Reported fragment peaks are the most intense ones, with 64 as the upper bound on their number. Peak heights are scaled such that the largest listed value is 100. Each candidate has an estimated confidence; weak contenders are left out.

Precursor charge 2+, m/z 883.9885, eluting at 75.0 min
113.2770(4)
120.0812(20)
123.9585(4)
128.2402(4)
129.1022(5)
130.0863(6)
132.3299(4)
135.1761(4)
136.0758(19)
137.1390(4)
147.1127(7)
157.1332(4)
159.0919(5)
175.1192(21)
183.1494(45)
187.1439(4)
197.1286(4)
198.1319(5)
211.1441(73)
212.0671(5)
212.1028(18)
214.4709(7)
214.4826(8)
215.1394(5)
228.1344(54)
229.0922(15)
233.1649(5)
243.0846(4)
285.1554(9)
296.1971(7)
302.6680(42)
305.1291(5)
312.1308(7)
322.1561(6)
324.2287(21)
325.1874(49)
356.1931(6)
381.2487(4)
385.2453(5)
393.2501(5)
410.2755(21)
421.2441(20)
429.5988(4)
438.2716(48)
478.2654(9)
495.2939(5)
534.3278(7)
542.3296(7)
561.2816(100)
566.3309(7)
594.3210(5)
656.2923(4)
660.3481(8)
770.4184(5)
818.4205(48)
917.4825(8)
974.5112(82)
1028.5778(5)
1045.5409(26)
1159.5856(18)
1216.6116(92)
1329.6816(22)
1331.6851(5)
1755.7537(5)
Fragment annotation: 175.12 = y1, 561.28 = y5, 660.35 = y6, 818.42 = y8, 917.48 = y9, 974.51 = y10, 1045.54 = y11, 1159.59 = y12, 1216.61 = y13, 770.42 = y16^2, 228.13 = b2, 325.19 = b3, 438.27 = b4, 421.24 = b4-17, 534.33 = b5-17, 410.28 = a4, 183.15 = internal PL-28, 197.13 = internal VP, 211.14 = internal PL, 212.10 = internal NP, 285.16 = internal IGN, 324.23 = internal PLI, 356.19 = internal IGNA, 381.25 = internal PLIG, 495.29 = internal PLIGN, 566.33 = internal PLIGNA
Leading candidate: INPLIGNAGVSAVPMSAR
Confidence in the match: 99%
Monoisotopic mass: 1765.9509 Da | Precursor error: +6.5 ppm | Explained intensity: 73% | Bond coverage: 12 of 17 | Neutral mass: 1765.962 Da | Order not shown by the fragments: I1-N2, S11-A12, P14-A17

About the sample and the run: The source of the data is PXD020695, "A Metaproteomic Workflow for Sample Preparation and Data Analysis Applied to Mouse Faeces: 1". Recorded for this sample: organism: mouse gut metagenome; material: faeces. Peptides were generated by digestion with trypsin. Instrument and fragmentation method: Q Exactive HF, HCD.